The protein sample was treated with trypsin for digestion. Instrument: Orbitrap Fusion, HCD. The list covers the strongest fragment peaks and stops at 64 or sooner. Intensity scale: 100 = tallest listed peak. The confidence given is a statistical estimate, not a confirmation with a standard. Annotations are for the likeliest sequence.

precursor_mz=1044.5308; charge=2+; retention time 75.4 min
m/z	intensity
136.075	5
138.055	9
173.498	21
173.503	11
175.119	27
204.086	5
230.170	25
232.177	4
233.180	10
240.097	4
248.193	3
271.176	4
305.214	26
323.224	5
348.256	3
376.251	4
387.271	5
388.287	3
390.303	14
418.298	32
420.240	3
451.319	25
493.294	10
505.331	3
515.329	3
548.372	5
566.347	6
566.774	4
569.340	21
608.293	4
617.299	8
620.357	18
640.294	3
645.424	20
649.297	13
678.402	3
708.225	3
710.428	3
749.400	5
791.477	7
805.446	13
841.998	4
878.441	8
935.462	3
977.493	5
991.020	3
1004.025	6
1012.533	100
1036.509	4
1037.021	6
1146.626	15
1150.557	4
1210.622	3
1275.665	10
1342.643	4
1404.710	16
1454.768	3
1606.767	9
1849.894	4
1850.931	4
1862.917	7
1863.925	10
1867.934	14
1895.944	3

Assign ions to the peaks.
175.119 y1+, 387.271 y3+, 515.329 y4+, 791.477 y6+, 1210.622 y10+, 418.298 b1+, 505.331 b2+, 620.357 b3+, 749.400 b4+, 878.441 b5+, 935.462 b6+, 1036.509 b7+, 1150.557 b8+, 1146.626 y10-CH4SO+, 1275.665 y11-CH4SO+, 1404.710 y12-CH4SO+, 1606.767 y14-CH4SO+, 1895.944 b14-H2O+, 390.303 a1+, 1012.533 precursor-CH4SO++, 136.075 immonium Y, 305.214 cleaved tag

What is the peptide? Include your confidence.
[+304.2071]-LSDEEGTNM[+15.9949]YLQLVR
Confidence: almost certain, 99%